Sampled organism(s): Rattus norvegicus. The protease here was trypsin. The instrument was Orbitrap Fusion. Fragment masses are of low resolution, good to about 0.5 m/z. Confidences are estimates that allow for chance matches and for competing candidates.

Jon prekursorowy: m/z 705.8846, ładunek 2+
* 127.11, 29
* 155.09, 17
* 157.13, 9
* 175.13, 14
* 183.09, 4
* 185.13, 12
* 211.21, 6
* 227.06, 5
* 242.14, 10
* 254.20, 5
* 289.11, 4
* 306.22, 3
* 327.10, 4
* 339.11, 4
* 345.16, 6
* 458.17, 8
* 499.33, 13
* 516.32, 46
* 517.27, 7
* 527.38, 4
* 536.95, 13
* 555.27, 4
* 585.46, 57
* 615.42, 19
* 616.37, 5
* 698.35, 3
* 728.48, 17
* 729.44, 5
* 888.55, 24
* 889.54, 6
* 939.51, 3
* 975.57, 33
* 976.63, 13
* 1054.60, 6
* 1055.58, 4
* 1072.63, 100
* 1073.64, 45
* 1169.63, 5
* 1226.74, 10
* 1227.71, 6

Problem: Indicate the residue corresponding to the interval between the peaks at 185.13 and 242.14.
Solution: Between the peaks lies a gap of 57.01, matching glycine (G), for which the residue mass is 57.02.

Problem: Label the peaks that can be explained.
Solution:
y1+ +R: 175.13
y2+ +M: 306.22
y4+ +PL: 516.32
y5+ +V: 615.42
y6+ +I: 728.48
y7+ +C[Carbamidomethyl]: 888.55
y8+ +S: 975.57
y9+ +P: 1072.63
y9++: 536.95
y10+ +P: 1169.63
y10++: 585.46
y11+ +G: 1226.74
b2+ +LA: 185.13
b3+ +G: 242.14
b4+ +P: 339.11
y2-NH3+: 289.11
y4-NH3+: 499.33
y9-H2O+: 1054.60
a2+ or y1-H2O+: 157.13
y4+ isotope: 517.27
y5+ isotope: 616.37
y6+ isotope: 729.44
y7+ isotope: 889.54
y8+ isotope: 976.63
y9+ isotope: 1073.64
y11+ isotope: 1227.71

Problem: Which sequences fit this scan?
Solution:
* LAGPPSC[Carbamidomethyl]IVPLMR: 99%

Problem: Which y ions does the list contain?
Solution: y1, y2, y4, y5, y6, y7, y8, y9, y10 and y11.